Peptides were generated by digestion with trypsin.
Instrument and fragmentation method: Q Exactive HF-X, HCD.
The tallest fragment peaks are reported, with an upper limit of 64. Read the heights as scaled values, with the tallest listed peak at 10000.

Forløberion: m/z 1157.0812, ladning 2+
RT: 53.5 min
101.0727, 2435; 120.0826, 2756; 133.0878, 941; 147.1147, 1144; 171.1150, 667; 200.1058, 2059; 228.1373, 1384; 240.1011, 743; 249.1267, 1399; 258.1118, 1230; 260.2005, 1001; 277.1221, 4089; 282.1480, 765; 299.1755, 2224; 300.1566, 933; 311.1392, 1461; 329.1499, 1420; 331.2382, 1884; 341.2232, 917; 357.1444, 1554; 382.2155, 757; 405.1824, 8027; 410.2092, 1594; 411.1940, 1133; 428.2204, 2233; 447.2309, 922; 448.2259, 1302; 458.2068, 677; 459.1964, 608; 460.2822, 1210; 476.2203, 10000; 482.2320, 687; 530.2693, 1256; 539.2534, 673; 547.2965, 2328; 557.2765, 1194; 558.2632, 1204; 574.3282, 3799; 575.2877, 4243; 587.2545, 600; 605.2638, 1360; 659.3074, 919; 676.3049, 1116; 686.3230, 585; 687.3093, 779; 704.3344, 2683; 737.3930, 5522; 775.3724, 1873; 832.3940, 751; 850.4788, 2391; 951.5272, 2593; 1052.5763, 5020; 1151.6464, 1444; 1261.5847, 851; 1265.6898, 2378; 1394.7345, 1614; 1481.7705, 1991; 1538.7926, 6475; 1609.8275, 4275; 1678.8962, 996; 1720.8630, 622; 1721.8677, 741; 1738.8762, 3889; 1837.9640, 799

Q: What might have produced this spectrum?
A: FEQAVEAGSENVTTLYNEAIK
Reliability: firm, 99%

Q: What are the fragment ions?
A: 476.2203 b4, 405.1824 b3, 1538.7926 y14, 737.3930 y6, 1052.5763 y9, 1609.8275 y15, 575.2877 b5, 277.1221 b2, 1738.8762 y16, 574.3282 y5, 120.0826 imm F, 704.3344 b6, 951.5272 y8, 101.0727 imm Q, 850.4788 y7, 1265.6898 y11, 547.2965 a5, 428.2204 EQAV internal, 299.1755 QAV internal, 200.1058 QA internal, 1481.7705 y13, 331.2382 y3, 775.3724 b7, 1394.7345 y12, 311.1392 EQA-H2O internal, 1151.6464 y10, 329.1499 EQA internal, 249.1267 a2, 448.2259 a4, 258.1118 EQ internal, 460.2822 y4, 558.2632 b5-NH3, 557.2765 b5-H2O, 147.1147 y1, 260.2005 y2, 1261.5847 b12, 687.3093 b6-NH3, 832.3940 b8, 240.1011 EQ-H2O internal, 1721.8677 y16-H2O M+1, 458.2068 b4-H2O, 171.1150 AV internal, 1720.8630 y16-H2O, 459.1964 b4-NH3, 686.3230 b6-H2O